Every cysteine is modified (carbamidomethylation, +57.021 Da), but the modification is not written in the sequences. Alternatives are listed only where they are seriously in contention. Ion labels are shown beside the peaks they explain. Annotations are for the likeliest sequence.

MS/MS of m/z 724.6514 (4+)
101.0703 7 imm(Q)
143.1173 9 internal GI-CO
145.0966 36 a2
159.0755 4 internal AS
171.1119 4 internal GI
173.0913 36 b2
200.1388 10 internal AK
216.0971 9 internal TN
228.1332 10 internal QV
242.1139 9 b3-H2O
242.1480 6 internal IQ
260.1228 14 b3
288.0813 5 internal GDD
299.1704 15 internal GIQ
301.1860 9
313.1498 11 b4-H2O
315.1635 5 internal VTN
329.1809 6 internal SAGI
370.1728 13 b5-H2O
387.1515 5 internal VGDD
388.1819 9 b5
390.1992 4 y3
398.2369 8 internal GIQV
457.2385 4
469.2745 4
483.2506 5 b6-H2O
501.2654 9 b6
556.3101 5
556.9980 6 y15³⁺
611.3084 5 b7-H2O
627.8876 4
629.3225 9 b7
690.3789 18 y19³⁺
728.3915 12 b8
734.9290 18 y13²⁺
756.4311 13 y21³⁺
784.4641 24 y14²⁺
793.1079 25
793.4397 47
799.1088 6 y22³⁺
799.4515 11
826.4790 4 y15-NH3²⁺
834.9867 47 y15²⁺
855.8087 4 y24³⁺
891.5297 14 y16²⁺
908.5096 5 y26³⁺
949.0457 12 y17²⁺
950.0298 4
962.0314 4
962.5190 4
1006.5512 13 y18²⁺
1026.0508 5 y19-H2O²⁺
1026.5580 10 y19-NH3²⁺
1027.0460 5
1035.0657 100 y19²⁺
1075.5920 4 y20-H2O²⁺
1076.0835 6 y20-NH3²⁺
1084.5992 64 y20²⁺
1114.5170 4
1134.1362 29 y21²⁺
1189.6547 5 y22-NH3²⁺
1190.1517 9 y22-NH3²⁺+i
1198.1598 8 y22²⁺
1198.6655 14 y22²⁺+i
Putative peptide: TASAGIQVVGDDLTVTNPKRIAKAVNEK - 0.99
Formula: C124H215N37O42; Calculated mass: 2894.5825 Da; Bond coverage: 15 of 27; Taxon: Homo sapiens; Precursor neutral mass: 2894.576 Da; Order not shown by the fragments: T1-A2, T16-V25, N26-K28

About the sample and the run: Taxonomy: Homo sapiens. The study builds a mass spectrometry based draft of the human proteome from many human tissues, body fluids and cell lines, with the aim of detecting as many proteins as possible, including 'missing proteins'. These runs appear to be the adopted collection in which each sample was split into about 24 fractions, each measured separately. Fragmentation = HCD.